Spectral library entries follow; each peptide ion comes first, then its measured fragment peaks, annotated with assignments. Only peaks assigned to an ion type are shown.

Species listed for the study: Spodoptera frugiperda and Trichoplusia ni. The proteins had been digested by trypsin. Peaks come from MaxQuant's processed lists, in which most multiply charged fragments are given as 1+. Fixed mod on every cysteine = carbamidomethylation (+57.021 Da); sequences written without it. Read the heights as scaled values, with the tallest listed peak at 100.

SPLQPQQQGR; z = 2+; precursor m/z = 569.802
713.369 ; intensité 100 = y6
841.428 ; intensité 19 = y7
185.093 ; intensité 14 = b2
426.235 ; intensité 13 = b4
954.509 ; intensité 12 = y8
298.177 ; intensité 10 = b3
157.097 ; intensité 8 = a2
1138.599 ; intensité 7 = parent
824.401 ; intensité 7 = y7-NH3
280.166 ; intensité 6 = b3-H2O
339.202 ; intensité 5 = PLQ internal
357.187 ; intensité 4 = y6++
517.773 ; intensité 4 = y9-NH3++
526.279 ; intensité 3 = y9++
696.346 ; intensité 2 = y6-NH3
183.149 ; intensité 2 = PL-CO internal
242.150 ; intensité 2 = LQ internal
616.315 ; intensité 2 = y5
398.238 ; intensité 1 = a4
211.145 ; intensité 1 = PL internal
Chance of being right: 99%

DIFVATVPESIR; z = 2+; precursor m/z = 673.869
872.487 ; intensité 100 = y8
801.449 ; intensité 54 = y7
601.330 ; intensité 51 = y5
971.551 ; intensité 40 = y9
229.119 ; intensité 35 = b2
201.124 ; intensité 32 = a2
376.187 ; intensité 30 = b3
120.081 ; intensité 24 = Imm-F
700.399 ; intensité 13 = y6
1118.613 ; intensité 7 = y10
219.150 ; intensité 7 = FV-CO internal
475.259 ; intensité 5 = b4
247.145 ; intensité 5 = FV internal
584.309 ; intensité 4 = y5-NH3
175.119 ; intensité 4 = y1
Chance of being right: 99%

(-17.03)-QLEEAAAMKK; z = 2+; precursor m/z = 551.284
1101.566 ; intensité 100 = parent
619.361 ; intensité 51 = y6
548.321 ; intensité 43 = y5
197.129 ; intensité 32 = a2
748.404 ; intensité 29 = y7
477.285 ; intensité 22 = y4
354.166 ; intensité 20 = b3
129.102 ; intensité 17 = y1-H2O
275.208 ; intensité 16 = y2
225.123 ; intensité 16 = b2
259.093 ; intensité 16 = EE internal
241.083 ; intensité 15 = EE-H2O internal
483.210 ; intensité 15 = b4
207.113 ; intensité 14 = b2-H2O
147.113 ; intensité 13 = y1
554.245 ; intensité 12 = b5
937.449 ; intensité 10 = b9-H2O
406.246 ; intensité 9 = y3
877.453 ; intensité 6 = y8
365.700 ; intensité 6 = y7-H2O++
430.223 ; intensité 6 = y8-H2O++
859.431 ; intensité 5 = y8-H2O
625.284 ; intensité 5 = b6
326.172 ; intensité 5 = a3
439.228 ; intensité 4 = y8++
374.702 ; intensité 3 = y7++
330.129 ; intensité 3 = EEA internal
312.119 ; intensité 3 = EEA-H2O internal
130.087 ; intensité 3 = y1-NH3
Chance of being right: 99%

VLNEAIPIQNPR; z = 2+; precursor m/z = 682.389
724.411 ; intensité 100 = y6
837.495 ; intensité 19 = y7
908.532 ; intensité 16 = y8
1151.619 ; intensité 13 = y10
315.131 ; intensité 12 = NEA internal
428.213 ; intensité 9 = LNEA internal
244.092 ; intensité 7 = NE internal
1037.581 ; intensité 6 = y9
272.172 ; intensité 6 = y2
213.160 ; intensité 5 = b2
185.165 ; intensité 5 = a2
527.285 ; intensité 4 = b5
456.245 ; intensité 4 = b4
327.203 ; intensité 2 = b3
297.119 ; intensité 2 = NEA-H2O internal
228.133 ; intensité 2 = LN internal
707.390 ; intensité 2 = y6-NH3
314.171 ; intensité 2 = EAI internal
514.278 ; intensité 1 = y4
226.082 ; intensité 1 = NE-H2O internal
357.176 ; intensité 1 = LNE internal
175.119 ; intensité 1 = y1
Chance of being right: 99%

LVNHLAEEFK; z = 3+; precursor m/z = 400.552
873.446 ; intensité 100 = y7
294.182 ; intensité 92 = y2
736.388 ; intensité 88 = y6
623.304 ; intensité 75 = y5
185.165 ; intensité 67 = a2
129.102 ; intensité 50 = y1-H2O
351.178 ; intensité 46 = VNH internal
147.113 ; intensité 46 = y1
120.081 ; intensité 42 = Imm-F
130.087 ; intensité 26 = y1-NH3
365.194 ; intensité 26 = NHL internal
213.161 ; intensité 22 = b2
330.130 ; intensité 17 = AEE internal
987.489 ; intensité 17 = y8
1069.544 ; intensité 16 = y9-NH3
970.460 ; intensité 15 = y8-NH3
1086.553 ; intensité 12 = y9
405.213 ; intensité 9 = y3-H2O
423.222 ; intensité 8 = y3
552.269 ; intensité 7 = y4
464.264 ; intensité 7 = b4
443.214 ; intensité 6 = LAEE internal
Chance of being right: 99%